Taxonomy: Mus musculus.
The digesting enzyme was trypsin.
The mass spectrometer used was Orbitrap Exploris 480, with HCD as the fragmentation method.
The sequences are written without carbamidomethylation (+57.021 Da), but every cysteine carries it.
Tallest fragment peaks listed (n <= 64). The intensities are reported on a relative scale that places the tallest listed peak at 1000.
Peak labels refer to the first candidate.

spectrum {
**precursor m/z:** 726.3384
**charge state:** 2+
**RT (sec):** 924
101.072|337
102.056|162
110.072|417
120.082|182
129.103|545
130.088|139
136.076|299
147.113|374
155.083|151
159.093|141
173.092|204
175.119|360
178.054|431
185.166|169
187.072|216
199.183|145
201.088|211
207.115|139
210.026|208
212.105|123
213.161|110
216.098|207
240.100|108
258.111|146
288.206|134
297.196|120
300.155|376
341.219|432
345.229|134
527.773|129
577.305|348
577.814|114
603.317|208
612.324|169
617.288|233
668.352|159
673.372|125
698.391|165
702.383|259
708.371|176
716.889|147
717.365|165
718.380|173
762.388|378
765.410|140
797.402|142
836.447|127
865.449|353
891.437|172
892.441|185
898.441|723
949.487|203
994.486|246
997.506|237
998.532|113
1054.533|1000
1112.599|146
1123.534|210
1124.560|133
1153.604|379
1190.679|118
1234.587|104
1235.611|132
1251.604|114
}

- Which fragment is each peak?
  175.119 (y1); 288.206 (y2); 345.229 (y3); 603.317 (y5); 702.383 (y6); 865.449 (y7); 994.486 (y8); 1123.534 (y9); 1251.604 (y10); 201.088 (b2); 1234.587 (y10-17); 617.288 (y10-18(2+)); 173.092 (a2); 300.155 (internal EGI); 101.072 (Imm-Q); 102.056 (Imm-E); 136.076 (Imm-Y)

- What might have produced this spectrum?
  AEQEEYVQ[Deamidated]EGIR - 95%

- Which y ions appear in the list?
  y1, y2, y3, y5, y6, y7, y8, y9 and y10.

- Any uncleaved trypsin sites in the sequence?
  It has none.

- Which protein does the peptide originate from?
  Unconventional myosin-If (Myo1f, P70248), residues 421 to 432 (not unique: other genes encoding it, 1).

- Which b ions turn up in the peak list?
  b2.